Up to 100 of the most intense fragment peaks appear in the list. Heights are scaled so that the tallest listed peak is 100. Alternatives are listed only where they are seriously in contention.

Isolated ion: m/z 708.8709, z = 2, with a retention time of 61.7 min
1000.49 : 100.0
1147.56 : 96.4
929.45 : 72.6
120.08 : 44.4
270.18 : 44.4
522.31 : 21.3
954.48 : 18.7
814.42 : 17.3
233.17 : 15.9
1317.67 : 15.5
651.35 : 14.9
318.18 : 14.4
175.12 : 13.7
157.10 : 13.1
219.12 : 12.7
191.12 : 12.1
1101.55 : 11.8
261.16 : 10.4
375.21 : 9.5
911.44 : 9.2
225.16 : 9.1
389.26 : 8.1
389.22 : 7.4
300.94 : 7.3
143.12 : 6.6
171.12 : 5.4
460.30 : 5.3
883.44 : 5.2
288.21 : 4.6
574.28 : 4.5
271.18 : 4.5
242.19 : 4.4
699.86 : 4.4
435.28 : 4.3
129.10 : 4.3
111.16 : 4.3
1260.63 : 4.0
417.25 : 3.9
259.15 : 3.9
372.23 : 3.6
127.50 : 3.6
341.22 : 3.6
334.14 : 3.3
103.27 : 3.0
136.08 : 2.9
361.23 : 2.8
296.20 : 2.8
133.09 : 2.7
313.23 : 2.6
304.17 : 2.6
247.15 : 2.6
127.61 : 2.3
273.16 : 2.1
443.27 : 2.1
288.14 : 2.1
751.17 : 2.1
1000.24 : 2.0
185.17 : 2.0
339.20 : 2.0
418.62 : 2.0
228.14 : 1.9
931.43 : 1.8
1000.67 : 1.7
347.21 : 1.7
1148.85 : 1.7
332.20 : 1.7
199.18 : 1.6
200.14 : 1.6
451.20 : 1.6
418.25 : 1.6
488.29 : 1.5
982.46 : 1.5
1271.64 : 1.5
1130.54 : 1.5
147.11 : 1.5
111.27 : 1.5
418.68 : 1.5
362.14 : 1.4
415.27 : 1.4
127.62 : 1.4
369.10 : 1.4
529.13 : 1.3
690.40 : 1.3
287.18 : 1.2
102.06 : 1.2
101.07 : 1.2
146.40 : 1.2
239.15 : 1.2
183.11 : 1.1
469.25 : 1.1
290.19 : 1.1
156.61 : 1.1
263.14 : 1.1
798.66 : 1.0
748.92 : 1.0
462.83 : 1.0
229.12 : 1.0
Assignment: VGIFAS[Formyl]YESFLR
Assignment confidence: good, 90%
Alternatives: nothing close
Mods: formylation on S6 | Monoisotopic mass: 1415.7085 Da | Share of listed intensity explained: 79% | Bond coverage: 11 of 11 | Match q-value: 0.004 | Order taken from the database: none
Matched peaks: 102.06 -> imm(E); 120.08 -> imm(F); 129.10 -> a2; 136.08 -> imm(Y); 143.12 -> internal-GI-28; 157.10 -> b2; 171.12 -> internal-GI; 175.12 -> y1; 191.12 -> internal-FA-28; 219.12 -> internal-FA; 233.17 -> internal-IF-28; 242.19 -> a3; 261.16 -> internal-IF; 270.18 -> b3; 288.21 -> y2; 318.18 -> internal-GIF; 332.20 -> internal-IFA; 334.14 -> internal-FAS[Formyl]; 389.22 -> internal-GIFA; 389.26 -> a4; 417.25 -> b4; 418.25 -> y3-17; 435.28 -> y3; 460.30 -> a5; 488.29 -> b5; 522.31 -> y4; 574.28 -> y9(2+); 651.35 -> y5; 699.86 -> precursor-18(2+); 814.42 -> y6; 911.44 -> y7-18; 929.45 -> y7; 982.46 -> b9; 1000.49 -> y8; 1130.54 -> y9-17; 1147.56 -> y9; 1260.63 -> y10; 1317.67 -> y11

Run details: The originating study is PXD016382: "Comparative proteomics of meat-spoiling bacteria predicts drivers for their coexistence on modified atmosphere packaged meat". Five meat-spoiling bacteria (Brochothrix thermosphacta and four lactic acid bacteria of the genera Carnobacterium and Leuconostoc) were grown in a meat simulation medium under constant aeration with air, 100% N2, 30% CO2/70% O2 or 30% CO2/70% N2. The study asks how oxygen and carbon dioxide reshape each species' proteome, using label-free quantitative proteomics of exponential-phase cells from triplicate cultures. Experimental condition: material: bacterial cells; medium: meat simulation medium; time: exponential growth phase. Protein cleavage by trypsin. Instrument used: Q Exactive HF-X. Fragmentation used: HCD.